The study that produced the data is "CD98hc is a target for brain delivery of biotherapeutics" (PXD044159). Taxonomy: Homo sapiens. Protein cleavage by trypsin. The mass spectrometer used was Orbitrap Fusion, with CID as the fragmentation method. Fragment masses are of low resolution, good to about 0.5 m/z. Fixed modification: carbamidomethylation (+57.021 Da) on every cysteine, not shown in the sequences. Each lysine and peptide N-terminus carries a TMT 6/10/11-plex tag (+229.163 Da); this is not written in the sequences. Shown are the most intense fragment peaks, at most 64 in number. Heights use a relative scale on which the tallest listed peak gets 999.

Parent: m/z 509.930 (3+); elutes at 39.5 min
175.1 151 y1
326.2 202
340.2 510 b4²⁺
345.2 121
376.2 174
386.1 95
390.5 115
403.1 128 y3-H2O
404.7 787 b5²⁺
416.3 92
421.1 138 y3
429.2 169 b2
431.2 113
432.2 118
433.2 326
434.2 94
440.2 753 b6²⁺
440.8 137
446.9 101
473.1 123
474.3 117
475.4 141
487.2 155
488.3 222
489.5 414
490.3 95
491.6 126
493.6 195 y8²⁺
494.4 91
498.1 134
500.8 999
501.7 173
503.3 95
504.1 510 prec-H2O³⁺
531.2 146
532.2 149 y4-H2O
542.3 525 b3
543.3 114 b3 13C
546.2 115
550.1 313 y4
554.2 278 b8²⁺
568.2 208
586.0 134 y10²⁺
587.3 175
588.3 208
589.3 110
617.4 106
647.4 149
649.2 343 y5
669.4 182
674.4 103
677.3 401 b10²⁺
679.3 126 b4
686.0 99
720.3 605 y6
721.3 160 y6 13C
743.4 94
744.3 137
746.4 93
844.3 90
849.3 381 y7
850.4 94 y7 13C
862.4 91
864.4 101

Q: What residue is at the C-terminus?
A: R = arginine.

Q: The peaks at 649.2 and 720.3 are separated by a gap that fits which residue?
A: Difference 71.1, in line with alanine (A) (residue mass 71.0).

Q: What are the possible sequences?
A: QALHEAVEMDR 99%

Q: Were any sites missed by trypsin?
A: There are none.

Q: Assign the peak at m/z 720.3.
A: That's y6 at m/z 720.3, in other words the last 6 residues (AVEMDR), charge 1+.

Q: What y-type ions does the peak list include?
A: y1, y3, y4, y5, y6, y7, y8 and y10.